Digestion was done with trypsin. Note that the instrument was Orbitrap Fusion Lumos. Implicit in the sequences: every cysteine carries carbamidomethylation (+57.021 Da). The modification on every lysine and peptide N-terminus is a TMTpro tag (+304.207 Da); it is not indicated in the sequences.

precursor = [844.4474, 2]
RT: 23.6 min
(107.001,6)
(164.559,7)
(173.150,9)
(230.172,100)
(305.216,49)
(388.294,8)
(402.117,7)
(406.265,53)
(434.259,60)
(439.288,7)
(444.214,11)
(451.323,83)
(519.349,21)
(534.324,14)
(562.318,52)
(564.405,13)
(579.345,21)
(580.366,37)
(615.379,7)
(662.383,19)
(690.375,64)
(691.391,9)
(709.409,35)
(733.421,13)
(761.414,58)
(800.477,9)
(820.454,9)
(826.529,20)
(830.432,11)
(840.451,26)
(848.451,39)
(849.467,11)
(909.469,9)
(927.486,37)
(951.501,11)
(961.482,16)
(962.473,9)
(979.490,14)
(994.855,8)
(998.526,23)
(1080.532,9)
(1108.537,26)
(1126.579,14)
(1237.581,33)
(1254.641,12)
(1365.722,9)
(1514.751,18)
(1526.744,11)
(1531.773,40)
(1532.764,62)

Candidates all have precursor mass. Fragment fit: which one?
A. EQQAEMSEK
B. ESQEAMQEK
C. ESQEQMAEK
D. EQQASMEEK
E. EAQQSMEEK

Best fit: D
b and y ions matched to peaks: 12 for A, 6 for B, 6 for C, 16 for D and 12 for E.

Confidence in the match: almost certain
Peak assignments:
cleaved tag: 305.22
a1: 406.27
b1: 434.26
y1: 451.32
a2: 534.32
b2: 562.32
y2: 580.37
a3: 662.38
b3: 690.38
y3-H2O: 691.39
y3: 709.41
a4: 733.42
b4: 761.41
a5: 820.45
b5-H2O: 830.43
y4: 840.45
b5: 848.45
y5-H2O: 909.47
y5: 927.49
a6: 951.50
b6-H2O: 961.48
b6-NH3: 962.47
b6: 979.49
y6: 998.53
a7: 1080.53
b7: 1108.54
y7: 1126.58
b8: 1237.58
y8: 1254.64